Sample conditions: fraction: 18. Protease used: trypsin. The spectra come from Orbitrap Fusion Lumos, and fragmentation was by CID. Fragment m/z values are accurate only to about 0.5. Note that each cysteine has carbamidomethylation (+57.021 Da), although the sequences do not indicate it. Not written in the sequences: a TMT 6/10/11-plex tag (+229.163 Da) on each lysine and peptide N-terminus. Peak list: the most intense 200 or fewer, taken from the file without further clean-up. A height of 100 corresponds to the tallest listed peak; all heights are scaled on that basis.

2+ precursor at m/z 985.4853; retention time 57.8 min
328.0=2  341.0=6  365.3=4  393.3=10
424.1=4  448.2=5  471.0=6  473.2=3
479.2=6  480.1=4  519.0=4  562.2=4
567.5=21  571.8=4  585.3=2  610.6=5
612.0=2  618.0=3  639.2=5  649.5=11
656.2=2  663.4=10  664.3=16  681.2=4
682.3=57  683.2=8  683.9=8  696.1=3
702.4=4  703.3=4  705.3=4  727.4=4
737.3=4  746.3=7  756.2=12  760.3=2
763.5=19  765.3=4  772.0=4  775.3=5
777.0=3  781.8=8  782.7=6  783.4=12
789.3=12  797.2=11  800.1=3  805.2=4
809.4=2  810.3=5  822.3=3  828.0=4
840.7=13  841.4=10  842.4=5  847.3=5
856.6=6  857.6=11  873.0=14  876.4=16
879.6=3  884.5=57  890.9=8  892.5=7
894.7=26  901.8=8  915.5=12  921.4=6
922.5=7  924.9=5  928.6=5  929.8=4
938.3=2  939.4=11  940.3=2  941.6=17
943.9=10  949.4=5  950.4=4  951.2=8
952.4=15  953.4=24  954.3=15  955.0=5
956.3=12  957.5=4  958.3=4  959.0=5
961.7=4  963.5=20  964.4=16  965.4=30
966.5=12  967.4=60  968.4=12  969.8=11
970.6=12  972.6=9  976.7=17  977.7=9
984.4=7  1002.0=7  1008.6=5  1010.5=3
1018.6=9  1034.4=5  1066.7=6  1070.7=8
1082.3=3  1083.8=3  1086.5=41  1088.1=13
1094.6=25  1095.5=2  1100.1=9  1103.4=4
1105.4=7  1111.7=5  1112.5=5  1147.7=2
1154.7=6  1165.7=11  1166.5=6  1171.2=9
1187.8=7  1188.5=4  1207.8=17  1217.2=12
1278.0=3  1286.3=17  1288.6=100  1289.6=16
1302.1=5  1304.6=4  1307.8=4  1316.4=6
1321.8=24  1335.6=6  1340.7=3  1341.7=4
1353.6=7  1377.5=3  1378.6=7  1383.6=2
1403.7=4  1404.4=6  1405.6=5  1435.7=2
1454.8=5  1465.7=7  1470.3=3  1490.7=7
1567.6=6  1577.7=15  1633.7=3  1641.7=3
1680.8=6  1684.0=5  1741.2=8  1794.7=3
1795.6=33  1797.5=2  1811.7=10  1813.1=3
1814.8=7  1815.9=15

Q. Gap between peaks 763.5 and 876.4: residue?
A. The observed gap, 112.9, agrees with the residue mass of leucine or isoleucine (L/I), 113.1.

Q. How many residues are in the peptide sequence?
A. Residues: 16.

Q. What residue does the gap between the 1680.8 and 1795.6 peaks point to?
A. The residue mass of aspartate (D) is 115.0, which matches the gap of 114.8.

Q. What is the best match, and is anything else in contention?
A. YSSDTTPLLNGSSQDR
Reliability: 99%

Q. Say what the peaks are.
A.
1288.6	y12
682.3	b4
884.5	b6
1086.5	y10
1795.6	b15
1094.6	b8
1321.8	b10
953.4	a7
567.5	b3
963.5	b7-H2O
763.5	y7
976.7	precursor-H2O++
1207.8	b9
1289.6	y12 isotope
664.3	b4-H2O
876.4	y8
1577.7	y15
783.4	b5
649.5	y6
393.3	b1
683.2	b4 isotope
1378.6	b11
1490.7	y14
1465.7	b12
1680.8	b14
856.6	a6
1304.6	b10-NH3
1403.7	y13
365.3	a1
1095.5	b8 isotope

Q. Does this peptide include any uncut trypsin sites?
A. No, none.

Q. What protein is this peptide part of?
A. Golgi SNAP receptor complex member 1 (GOSR1, O95249), residues 50 to 65.

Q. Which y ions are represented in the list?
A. y6, y7, y8, y10, y12, y13, y14 and y15.

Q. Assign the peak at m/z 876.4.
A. The m/z 876.4 peak is y8, meaning the last 8 residues (LNGSSQDR), charge 1+.